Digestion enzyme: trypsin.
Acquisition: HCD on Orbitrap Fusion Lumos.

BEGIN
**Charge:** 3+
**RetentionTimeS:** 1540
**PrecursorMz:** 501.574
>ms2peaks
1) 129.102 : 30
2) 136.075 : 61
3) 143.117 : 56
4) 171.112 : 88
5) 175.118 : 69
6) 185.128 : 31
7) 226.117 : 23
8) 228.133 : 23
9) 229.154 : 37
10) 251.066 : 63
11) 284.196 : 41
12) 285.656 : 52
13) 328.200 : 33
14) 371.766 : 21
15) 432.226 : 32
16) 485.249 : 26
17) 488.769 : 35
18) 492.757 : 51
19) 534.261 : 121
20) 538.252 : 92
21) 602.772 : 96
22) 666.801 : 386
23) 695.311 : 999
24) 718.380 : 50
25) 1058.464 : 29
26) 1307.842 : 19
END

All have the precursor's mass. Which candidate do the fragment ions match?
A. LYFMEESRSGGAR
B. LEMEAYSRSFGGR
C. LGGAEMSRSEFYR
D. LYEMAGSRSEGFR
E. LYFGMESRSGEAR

Candidate C. Matched b and y ions: 2 for A, 2 for B, 8 for C, 2 for D and 3 for E.

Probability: 99%
Explained peaks: 136.075 imm. Y, 143.117 a2, 171.112 b2, 175.118 y1, 228.133 b3, 485.249 y3, 538.252 y8^2, 602.772 y9^2, 666.801 y11^2, 695.311 y12^2, 1058.464 y8-NH3